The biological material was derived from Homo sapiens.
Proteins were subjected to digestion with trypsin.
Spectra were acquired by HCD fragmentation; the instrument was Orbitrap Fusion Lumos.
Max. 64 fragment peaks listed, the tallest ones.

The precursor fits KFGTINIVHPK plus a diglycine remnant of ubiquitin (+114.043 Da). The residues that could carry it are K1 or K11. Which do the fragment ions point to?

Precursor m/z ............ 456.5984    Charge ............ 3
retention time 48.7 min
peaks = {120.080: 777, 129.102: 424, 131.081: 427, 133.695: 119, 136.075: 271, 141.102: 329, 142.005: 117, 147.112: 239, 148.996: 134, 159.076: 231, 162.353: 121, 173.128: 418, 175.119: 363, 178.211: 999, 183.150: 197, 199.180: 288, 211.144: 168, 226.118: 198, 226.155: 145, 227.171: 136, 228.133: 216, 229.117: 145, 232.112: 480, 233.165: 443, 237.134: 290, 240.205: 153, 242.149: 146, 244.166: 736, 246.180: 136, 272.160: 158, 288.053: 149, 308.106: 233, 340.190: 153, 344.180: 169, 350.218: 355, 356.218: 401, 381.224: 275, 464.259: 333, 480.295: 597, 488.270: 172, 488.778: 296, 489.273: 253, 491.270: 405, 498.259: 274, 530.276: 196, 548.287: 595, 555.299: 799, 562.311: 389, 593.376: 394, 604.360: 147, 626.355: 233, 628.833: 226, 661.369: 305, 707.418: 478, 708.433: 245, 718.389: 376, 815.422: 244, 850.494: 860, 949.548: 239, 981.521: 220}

The signal assigned to y2 at 244.166, y4 at 480.295 and b4 at 548.287 is compatible with K1 and not with K11. The peptide is K[+114.0429]FGTINIVHPK; the site is K1.

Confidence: 99%
What each peak is: y1 = 147.112 | y2 = 244.166 | y3 = 381.224 | y4 = 480.295 | y5 = 593.376 | y6 = 707.418 | b4 = 548.287 | b5 = 661.369 | y1-H2O = 129.102 | y2-H2O = 226.155 | b4-H2O = 530.276 | int(GTI) = 272.160 | int(IVH) = 350.218 | int(NIVH) = 464.259 | imm F = 120.080